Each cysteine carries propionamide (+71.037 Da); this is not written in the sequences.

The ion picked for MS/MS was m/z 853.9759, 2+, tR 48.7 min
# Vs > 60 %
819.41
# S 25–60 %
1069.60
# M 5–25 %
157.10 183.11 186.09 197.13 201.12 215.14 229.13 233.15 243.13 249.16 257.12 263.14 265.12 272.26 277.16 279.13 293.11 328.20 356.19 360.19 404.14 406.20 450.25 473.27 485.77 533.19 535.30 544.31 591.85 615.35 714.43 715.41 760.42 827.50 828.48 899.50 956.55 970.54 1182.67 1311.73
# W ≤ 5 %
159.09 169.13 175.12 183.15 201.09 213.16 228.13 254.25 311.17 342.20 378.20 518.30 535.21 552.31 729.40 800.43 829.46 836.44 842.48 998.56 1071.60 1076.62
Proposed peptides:
1. VGAGAPVYLAAVLEYLT	confident
Modified residues: none
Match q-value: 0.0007
Cleavage: one end was not made by the enzyme
Order not fixed by the main ion series: V1-G2, G4-A5, P6-V7, Y8-A10, L16-T17
Peak identities: 1069.60 b12, 970.54 b11, 257.12 int(GAGA), 356.19 b5, 615.35 int(PVYLAA), 233.15 y2, 1311.73 b14, 328.20 a5, 899.50 b10, 215.14 y2-H2O, 406.20 int(LEY), 360.19 int(PVY), 1182.67 b13, 544.31 int(PVYLA), 473.27 int(PVYL), 157.10 b2, 186.09 int(GAG), 378.20 y3-H2O, 342.20 int(VLE), 552.31 b7, 228.13 b3

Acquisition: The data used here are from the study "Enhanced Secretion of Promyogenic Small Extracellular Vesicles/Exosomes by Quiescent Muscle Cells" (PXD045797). Sample species: Mus musculus. Conditions of this sample: strain: C2C12A2 myoblast subclone; material: small extracellular vesicles (exosomes) from culture supernatant; extract: ultracentrifugation exosome pellet, SDS-PAGE in-gel trypsin digest. Digestion of the proteins employed trypsin. The instrument in this experiment was Orbitrap Exploris 240; ions were fragmented by HCD.